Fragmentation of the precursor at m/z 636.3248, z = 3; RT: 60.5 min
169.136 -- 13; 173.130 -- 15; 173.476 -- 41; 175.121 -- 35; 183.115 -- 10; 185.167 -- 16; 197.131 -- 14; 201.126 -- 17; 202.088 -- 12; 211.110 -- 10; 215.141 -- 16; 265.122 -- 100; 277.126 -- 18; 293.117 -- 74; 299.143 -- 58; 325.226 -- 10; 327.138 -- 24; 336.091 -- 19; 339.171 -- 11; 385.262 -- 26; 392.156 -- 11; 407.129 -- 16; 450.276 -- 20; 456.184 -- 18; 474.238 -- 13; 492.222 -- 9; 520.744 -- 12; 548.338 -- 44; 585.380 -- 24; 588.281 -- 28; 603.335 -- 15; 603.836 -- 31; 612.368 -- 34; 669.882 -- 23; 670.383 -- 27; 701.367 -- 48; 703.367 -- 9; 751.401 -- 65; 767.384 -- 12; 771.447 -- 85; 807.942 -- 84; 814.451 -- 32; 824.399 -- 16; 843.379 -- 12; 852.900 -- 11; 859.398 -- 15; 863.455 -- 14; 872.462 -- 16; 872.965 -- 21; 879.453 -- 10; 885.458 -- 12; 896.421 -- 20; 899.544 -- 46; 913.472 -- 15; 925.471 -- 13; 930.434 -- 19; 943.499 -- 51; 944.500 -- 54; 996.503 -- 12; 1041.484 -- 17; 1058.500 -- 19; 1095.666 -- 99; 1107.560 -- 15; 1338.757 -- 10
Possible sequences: {"YEIM[+31.9898]DGAPVKGESIPIR": "90%"}
PTMs: dioxidation on M4
Molecular formula: C83H135N21O28S
Error: +1.0 ppm
Share of listed intensity explained: 59%
Cleavages seen: 11 of 16
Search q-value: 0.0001
Observed mass: 1905.953 Da
Fragment matches:
- 175.121: y1
- 385.262: y3
- 585.380: y5
- 771.447: y7
- 899.544: y8
- 450.276: y8++
- 1095.666: y10
- 548.338: y10++
- 612.368: y12++
- 1338.757: y13
- 669.882: y13++
- 751.401: y14++
- 807.942: y15++
- 872.462: y16++
- 293.117: b2
- 863.455: y16-H2O++
- 588.281: b11-H2O++
- 265.122: a2
- 169.136: internal-PV-CO
- 173.130: internal-SI-CO
- 183.115: internal-SI-H2O
- 197.131: internal-PV
- 201.126: internal-SI
- 277.126: internal-IM[+31.9898]
- 325.226: internal-PVK
- 336.091: internal-M[+31.9898]DG
- 392.156: internal-IM[+31.9898]D
- 407.129: internal-M[+31.9898]DGA
- 670.383: y13++ isotope
- 872.965: y16++ isotope

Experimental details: Material from Sus scrofa was analysed. Experimental condition: material: small intestinal submucosa; treatment: decellularized (commercial). The peptides result from digestion with trypsin. Measurements were performed with Orbitrap Fusion as the instrument.